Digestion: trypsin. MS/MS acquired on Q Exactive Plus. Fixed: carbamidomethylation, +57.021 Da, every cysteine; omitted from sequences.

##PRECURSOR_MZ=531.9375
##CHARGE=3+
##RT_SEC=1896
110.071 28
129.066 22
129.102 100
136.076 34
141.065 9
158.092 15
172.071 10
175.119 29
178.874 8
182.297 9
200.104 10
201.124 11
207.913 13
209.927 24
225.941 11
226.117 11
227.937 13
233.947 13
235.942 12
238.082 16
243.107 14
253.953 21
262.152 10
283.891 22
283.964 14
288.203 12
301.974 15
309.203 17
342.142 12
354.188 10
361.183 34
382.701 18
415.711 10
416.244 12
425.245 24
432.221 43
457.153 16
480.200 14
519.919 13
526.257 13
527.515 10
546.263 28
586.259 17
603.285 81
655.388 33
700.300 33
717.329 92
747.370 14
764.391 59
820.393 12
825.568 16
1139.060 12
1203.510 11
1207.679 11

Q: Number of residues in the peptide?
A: It has 15 residues.

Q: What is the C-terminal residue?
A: Arginine, i.e. R.

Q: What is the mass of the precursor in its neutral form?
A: That works out to 1592.791 Da: (m/z − 1.00728) × 3.

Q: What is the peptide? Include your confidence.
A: KKTGYGEINGNAGER - confident

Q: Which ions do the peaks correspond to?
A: 129.066 internal-AG, 129.102 b2^2, 136.076 immonium Y, 158.092 y1-NH3, 172.071 internal-NG, 175.119 y1, 243.107 internal-GNA, 361.183 y3, 382.701 b7^2, 415.711 y8^2, 432.221 y4, 526.257 parent-NH3^3, 546.263 y5, 586.259 y6-NH3, 603.285 y6, 700.300 y7-NH3, 717.329 y7, 747.370 b7-NH3, 764.391 b7

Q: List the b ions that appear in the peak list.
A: b2 and b7.

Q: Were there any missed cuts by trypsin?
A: 2 (after K1 and K2).

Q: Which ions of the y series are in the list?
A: y1, y3, y4, y5, y6, y7 and y8.

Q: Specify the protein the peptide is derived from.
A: FMR1-interacting protein NUFIP2 (Nufip2, Q5F2E7), residues 91 to 105.